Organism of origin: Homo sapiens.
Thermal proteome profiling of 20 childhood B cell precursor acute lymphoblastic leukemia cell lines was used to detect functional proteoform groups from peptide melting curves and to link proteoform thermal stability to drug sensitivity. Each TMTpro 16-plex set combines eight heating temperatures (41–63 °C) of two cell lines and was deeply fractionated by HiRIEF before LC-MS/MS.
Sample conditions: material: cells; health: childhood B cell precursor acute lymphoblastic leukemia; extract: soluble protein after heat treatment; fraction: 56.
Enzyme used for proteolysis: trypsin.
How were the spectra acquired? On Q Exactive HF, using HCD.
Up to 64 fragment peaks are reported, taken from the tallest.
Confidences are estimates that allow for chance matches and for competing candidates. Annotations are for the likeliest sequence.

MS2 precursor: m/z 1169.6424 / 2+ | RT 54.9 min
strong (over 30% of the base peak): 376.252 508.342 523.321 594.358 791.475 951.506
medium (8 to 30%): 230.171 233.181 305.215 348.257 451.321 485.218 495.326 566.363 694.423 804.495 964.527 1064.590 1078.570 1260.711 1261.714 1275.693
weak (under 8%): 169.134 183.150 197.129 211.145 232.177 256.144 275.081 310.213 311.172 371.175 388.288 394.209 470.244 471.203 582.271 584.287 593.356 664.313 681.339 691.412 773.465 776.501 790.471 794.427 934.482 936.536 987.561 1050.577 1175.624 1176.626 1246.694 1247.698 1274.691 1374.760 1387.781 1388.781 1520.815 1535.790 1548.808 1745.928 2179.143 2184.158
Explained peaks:
mz,ion
169.13,int PV-CO
183.15,int PI-CO
197.13,int PV
211.15,int PI
275.08,int C(cam)N
305.22,whole tag
310.21,int PVL
311.17,int NPV
348.26,a1
371.18,int PIC(cam)
376.25,b1
451.32,y1
470.24,int PVLC(cam)
471.20,int C(cam)NPV
485.22,int PIC(cam)N
495.33,a2
508.34,y2
523.32,b2
566.36,a3
582.27,int PIC(cam)NP
594.36,b3
681.34,int PIC(cam)NPV
691.41,b4
694.42,y3
773.47,y4-H2O
776.50,a5
791.48,y4
804.50,b5
934.48,y5-NH3
936.54,a6
951.51,y5
964.53,b6
1050.58,a7
1064.59,y6
1078.57,b7
1175.62,b8
1176.63,b8 iso1
1246.69,a9
1247.70,a9 iso1
1260.71,y8
1261.71,y8 iso1
1274.69,b9
1275.69,b9 iso1
1374.76,y9
1387.78,b10
1388.78,b10 iso1
Putative peptide: (tmtpro)-AFAPIC(cam)NPVLC(cam)PWGK(tmtpro)
Certainty: very high
Mods: a TMTpro tag on the N-terminus, carbamidomethylation on C6, carbamidomethylation on C11 and a TMTpro tag on K15 | Elemental formula: C96[13C]14H170N22[15N]4O25S2 | Calculated monoisotopic mass: 2337.2623 Da | Mass error: +3.4 ppm | Bond coverage: 14 of 14 | Protein match: S-formylglutathione hydrolase (ESD, P10768) | Location: 171-185 | Taxon: Homo sapiens | Observed mass: 2337.270 Da | Cleavage: one end was not made by the enzyme